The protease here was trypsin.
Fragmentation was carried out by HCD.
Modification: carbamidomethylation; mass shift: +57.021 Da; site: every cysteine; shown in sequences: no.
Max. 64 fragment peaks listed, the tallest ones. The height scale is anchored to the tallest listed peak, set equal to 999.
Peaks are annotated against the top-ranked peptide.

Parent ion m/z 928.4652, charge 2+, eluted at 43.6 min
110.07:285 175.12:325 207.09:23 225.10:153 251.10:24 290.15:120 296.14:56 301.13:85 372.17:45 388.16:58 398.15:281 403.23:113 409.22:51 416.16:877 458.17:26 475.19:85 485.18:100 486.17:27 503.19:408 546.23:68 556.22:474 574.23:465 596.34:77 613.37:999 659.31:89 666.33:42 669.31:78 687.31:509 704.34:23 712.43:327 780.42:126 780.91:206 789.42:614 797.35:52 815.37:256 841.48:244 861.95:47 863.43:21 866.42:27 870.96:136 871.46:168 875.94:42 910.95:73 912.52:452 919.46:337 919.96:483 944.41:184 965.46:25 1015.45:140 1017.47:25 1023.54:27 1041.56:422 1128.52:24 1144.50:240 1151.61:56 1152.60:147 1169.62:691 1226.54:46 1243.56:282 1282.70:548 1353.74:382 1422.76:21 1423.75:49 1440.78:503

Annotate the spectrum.
175.12 -> y1+, 290.15 -> y2+, 403.23 -> y3+, 613.37 -> y5+, 712.43 -> y6+, 841.48 -> y7+, 912.52 -> y8+, 1041.56 -> y9+, 1169.62 -> y10+, 1282.70 -> y11+, 1353.74 -> y12+, 1440.78 -> y13+, 789.42 -> y14++, 416.16 -> b3+, 503.19 -> b4+, 574.23 -> b5+, 687.31 -> b6+, 815.37 -> b7+, 944.41 -> b8+, 1015.45 -> b9+, 1144.50 -> b10+, 1243.56 -> b11+, 596.34 -> y5-NH3+, 1023.54 -> y9-H2O+, 1151.61 -> y10-H2O+, 1152.60 -> y10-NH3+, 1422.76 -> y13-H2O+, 1423.75 -> y13-NH3+, 780.42 -> y14-H2O++, 780.91 -> y14-NH3++, 861.95 -> y15-H2O++, 398.15 -> b3-H2O+, 485.18 -> b4-H2O+, 556.22 -> b5-H2O+, 669.31 -> b6-H2O+, 1226.54 -> b11-NH3+, 251.10 -> a2+, 388.16 -> a3+, 475.19 -> a4+, 546.23 -> a5+, 659.31 -> a6+, 919.46 -> precursor-H2O++, 919.96 -> precursor-NH3++, 207.09 -> int HS-H2O, 225.10 -> int HS, 296.14 -> int HSA, 301.13 -> int YH, 409.22 -> int HSAL, 110.07 -> immonium H

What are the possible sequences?
DYHSALQEAEVPIIDR (0.99)

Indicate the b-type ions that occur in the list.
b3, b4, b5, b6, b7, b8, b9, b10 and b11.